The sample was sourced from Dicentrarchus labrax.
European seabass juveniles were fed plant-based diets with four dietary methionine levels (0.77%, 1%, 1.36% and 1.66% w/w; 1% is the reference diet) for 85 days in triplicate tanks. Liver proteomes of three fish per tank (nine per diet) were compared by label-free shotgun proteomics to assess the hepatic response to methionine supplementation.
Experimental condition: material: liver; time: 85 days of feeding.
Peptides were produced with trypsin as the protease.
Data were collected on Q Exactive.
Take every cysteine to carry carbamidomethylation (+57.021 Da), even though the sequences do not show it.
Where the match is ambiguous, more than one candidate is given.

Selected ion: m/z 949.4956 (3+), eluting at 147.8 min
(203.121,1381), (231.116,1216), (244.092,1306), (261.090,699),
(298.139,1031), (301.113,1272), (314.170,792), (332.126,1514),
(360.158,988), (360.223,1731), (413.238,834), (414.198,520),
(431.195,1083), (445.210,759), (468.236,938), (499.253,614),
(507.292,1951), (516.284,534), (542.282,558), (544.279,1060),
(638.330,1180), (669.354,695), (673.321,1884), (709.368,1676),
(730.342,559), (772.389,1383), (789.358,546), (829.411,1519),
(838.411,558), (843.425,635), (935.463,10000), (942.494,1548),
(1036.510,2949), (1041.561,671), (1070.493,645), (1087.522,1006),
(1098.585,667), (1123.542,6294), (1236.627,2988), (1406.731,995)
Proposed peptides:
1) VMEALEVGIVGVNEGLLSTPEAMFGGVK - very high
Mods: none | Elemental formula: C126H208N30O40S2 | Precursor mass error: +1.6 ppm | Explained intensity: 91%
Matched peaks:
(203.121,1381) a(2), (231.116,1216) b(2), (244.092,1306) internal-NE, (261.090,699) internal-ME,
(298.139,1031) internal-PEA, (301.113,1272) internal-NEG, (314.170,792) internal-EAL, (332.126,1514) internal-MEA,
(360.158,988) b(3), (360.223,1731) y(4), (413.238,834) internal-ALEV, (414.198,520) internal-NEGL,
(431.195,1083) b(4), (445.210,759) internal-MEAL, (468.236,938) y(9)²⁺, (499.253,614) ?,
(507.292,1951) y(5), (516.284,534) a(5), (542.282,558) ?, (544.279,1060) b(5),
(638.330,1180) y(6), (669.354,695) ?, (673.321,1884) b(6), (709.368,1676) y(7),
(730.342,559) ?, (772.389,1383) b(7), (789.358,546) ?, (829.411,1519) b(8),
(838.411,558) y(8), (843.425,635) ?, (935.463,10000) y(9), (942.494,1548) b(9),
(1036.510,2949) y(10), (1041.561,671) b(10), (1070.493,645) ?, (1087.522,1006) ?,
(1098.585,667) b(11), (1123.542,6294) y(11), (1236.627,2988) y(12), (1406.731,995) y(14)